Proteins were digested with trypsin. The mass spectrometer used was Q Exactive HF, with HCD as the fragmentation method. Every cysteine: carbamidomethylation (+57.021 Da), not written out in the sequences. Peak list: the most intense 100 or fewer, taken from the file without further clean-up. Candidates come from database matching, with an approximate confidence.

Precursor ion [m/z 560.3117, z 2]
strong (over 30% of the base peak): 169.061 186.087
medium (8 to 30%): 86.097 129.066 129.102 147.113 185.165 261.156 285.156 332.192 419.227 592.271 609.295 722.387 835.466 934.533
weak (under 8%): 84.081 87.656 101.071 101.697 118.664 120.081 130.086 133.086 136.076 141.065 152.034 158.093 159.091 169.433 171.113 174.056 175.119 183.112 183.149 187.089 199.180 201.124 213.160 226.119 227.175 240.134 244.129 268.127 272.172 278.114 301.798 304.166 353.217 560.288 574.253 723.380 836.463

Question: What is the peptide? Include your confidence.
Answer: GQVLLW(+3.99)SANK
Confidence: probable, 90%
Runners-up: nothing close

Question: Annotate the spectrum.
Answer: imm(K-17) (84.081), imm(L/I) (86.097), imm(Q) (101.071), y1-18 (129.102), y1-17 (130.086), y1 (147.113), a2 (158.093), imm(W) (159.091), b2-17 (169.061), int(VL-28) (185.165), b2 (186.087), b2 13C (187.089), int(LL-28) (199.180), int(VL) (213.160), int(LL) (227.175), y2-17 (244.129), y2 (261.156), b3-17 (268.127), int(W(+3.99)S) (278.114), b3 (285.156), int(LW(+3.99)) (304.166), y3 (332.192), y4 (419.227), y5-17 (592.271), y5 (609.295), y6 (722.387), y7 (835.466), y7 13C (836.463), y8 (934.533)

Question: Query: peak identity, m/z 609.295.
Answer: The annotation at m/z 609.295 is y5, which stands for the last 5 residues (WSANK), charge 1+.

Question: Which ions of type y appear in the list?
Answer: y1, y2, y3, y4, y5, y6, y7 and y8.

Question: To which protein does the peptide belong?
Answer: Rod cGMP-specific 3',5'-cyclic phosphodiesterase subunit beta (PDE6B, P23439, Bos taurus), residues 236 to 245 (shared; other genes: 1).

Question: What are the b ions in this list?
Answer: b2 and b3.